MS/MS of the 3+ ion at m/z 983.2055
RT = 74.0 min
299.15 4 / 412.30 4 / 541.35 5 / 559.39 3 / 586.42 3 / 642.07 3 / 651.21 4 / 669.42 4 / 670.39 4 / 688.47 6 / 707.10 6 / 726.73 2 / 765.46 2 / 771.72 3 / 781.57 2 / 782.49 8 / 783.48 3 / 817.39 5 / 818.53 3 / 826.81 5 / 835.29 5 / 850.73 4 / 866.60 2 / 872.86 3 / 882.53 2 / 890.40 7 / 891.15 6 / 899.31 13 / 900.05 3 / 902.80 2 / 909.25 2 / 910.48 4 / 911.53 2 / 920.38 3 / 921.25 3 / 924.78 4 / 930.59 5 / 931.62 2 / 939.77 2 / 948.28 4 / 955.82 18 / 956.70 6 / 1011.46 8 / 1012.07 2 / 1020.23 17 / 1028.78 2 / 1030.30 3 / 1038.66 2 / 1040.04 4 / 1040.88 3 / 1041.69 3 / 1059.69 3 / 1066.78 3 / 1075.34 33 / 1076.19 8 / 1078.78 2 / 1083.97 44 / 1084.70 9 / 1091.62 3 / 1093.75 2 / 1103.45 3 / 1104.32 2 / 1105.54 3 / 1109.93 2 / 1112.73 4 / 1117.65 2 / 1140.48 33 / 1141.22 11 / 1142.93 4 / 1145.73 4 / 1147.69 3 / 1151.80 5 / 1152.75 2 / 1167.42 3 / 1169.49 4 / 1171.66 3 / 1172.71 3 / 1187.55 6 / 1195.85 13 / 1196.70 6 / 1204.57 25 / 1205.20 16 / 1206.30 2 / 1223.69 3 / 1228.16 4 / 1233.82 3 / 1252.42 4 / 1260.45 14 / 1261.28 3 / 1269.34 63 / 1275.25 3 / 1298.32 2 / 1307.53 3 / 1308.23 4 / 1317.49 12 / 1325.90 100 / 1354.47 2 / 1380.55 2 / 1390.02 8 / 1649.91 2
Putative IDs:
  (+57.02)-LQLEQIQQLQQQLQLQLEEQKQR	0.75
Observed mass: 2946.595 Da
Annotated peaks:
- b2, 299.15
- b3, 412.30
- y4, 559.39
- b5, 669.42
- y5, 688.47
- y11²⁺, 707.10
- b6-NH3, 765.46
- b6, 782.49
- b6 isotope, 783.48
- y6, 817.39
- y6 isotope, 818.53
- y14²⁺, 899.31
- b7, 910.48
- b7 isotope, 911.53
- y7, 930.59
- y7 isotope, 931.62
- y15²⁺, 955.82
- b8, 1038.66
- y17²⁺, 1083.97
- y18²⁺, 1140.48
- y9, 1171.66
- y19²⁺, 1204.57

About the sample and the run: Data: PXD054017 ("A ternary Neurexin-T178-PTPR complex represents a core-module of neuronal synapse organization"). Species listed for the study: Mus musculus and Rattus norvegicus. Sample conditions: material: brain membrane fraction; treatment: affinity purification with anti-RTN4R; method: Orbitrap Elite, CID top10. Proteins were cut into peptides with trypsin. The fragment scans are low resolution (about ±0.5 m/z).